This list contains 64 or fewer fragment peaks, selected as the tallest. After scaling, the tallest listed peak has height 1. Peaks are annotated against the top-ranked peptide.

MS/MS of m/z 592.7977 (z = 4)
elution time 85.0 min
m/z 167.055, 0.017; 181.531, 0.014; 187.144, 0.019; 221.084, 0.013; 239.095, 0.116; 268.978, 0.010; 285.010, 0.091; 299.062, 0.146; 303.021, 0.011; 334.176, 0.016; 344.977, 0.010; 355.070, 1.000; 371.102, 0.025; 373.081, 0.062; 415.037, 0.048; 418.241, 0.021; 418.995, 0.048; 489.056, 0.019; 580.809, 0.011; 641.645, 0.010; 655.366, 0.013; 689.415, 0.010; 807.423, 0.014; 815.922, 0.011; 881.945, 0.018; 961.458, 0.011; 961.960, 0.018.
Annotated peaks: 418.241 = y3 +GK[Carboxymethyl]R, 580.809 = y9++, 815.922 = y13++, 961.458 = y15++ +C[Carbamidomethyl]M, 334.176 = b3 +YGI, 807.423 = y13-NH3++, 961.960 = y15++ isotope
Matches: {"YGIIC[Carbamidomethyl]MEDLIHEIYTVGK[Carboxymethyl]R": "40%"}
Precursor neutral mass: 2367.162 Da

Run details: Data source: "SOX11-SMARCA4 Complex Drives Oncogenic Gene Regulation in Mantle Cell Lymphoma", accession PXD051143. Sampled organism(s): Homo sapiens. The sample: strain: JVM2; material: nuclear protein extract; genotype: BioID2-SOX11 fusion; treatment: doxycycline 0.1 ug/mL and biotin 50 uM; time: 24 h; extract: streptavidin pull-down of biotinylated proteins. Proteins were subjected to digestion with trypsin. For these measurements the instrument was Orbitrap Fusion Lumos and fragmentation was done by HCD.